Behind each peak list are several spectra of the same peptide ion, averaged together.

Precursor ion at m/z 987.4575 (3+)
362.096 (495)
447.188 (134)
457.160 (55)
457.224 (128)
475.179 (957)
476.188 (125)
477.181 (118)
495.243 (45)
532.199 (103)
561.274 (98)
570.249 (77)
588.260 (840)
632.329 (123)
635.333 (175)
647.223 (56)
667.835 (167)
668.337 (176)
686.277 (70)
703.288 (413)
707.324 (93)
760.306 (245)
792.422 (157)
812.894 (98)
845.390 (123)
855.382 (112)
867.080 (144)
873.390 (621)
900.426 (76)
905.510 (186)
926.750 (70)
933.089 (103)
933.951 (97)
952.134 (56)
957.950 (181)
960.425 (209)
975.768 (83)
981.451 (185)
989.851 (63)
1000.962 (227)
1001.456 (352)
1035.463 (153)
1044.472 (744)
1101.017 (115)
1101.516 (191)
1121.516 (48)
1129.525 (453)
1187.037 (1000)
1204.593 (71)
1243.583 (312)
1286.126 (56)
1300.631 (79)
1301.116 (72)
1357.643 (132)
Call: DMDLLDGLSSNTSISGHENTTHPSITAF
Conf.: very likely, 90%
PTMs: none; Chemical formula: C124H194N34O48S; Calculated monoisotopic mass: 2959.3505 Da; Share of listed intensity explained: 78%
Fragment matches:
- y23^2+, 1187.037
- b4, 475.179
- b5, 588.260
- b20^2+, 1044.472
- b8, 873.390
- b3, 362.096
- y22^2+, 1129.525
- b6, 703.288
- y19^2+ M+1, 1001.456
- y24^2+, 1243.583
- b7, 760.306
- y19^2+, 1000.962
- b9, 960.425
- y21^2+ M+1, 1101.516
- precursor-18^3+, 981.451
- y6, 635.333
- b20-18^2+, 1035.463
- y25^3+, 867.080
- a4, 447.188
- y26^2+, 1357.643
- internal-DLLD, 457.224
- b4 M+1, 476.188
- a8, 845.390
- y21^2+, 1101.017
- b8-18, 855.382
- b5-18, 570.249
- y17^2+, 900.426
- b4-18, 457.160

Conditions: The sample was prepared from Zea mays. Fragmentation technique: CID.